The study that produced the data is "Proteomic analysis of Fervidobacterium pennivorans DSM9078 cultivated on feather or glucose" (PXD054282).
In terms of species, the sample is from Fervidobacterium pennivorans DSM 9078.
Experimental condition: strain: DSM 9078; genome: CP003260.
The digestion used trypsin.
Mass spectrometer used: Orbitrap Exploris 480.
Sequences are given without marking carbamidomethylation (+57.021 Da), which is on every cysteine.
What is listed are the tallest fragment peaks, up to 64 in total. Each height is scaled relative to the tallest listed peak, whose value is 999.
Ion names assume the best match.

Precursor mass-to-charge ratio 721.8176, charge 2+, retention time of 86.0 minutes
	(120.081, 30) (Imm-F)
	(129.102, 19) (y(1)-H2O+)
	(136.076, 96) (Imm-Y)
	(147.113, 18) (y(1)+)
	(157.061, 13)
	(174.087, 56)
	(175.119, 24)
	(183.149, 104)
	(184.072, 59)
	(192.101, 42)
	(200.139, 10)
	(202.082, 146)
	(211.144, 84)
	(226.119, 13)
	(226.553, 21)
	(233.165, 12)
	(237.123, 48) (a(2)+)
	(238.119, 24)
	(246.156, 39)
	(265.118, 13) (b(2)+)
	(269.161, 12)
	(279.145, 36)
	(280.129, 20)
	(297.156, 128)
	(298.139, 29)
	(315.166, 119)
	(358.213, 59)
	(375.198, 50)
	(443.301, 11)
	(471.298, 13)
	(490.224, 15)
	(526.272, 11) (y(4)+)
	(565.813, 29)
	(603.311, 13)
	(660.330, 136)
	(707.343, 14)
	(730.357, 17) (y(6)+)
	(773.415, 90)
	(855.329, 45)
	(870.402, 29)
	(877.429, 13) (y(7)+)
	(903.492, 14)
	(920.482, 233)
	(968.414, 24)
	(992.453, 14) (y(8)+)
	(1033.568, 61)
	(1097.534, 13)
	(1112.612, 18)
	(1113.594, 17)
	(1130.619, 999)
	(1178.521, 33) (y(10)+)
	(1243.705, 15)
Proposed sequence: YTGEDFGFFTMK (confidence 0.90)
Precursor mass error: -1.2 ppm
Cleavages seen: 6 of 11
Protein: Amidohydrolase (Ferpe_0319, H9UAB7)
Protein positions: 313-324
Protein's organism: Fervidobacterium pennivorans
Measured neutral mass: 1441.621 Da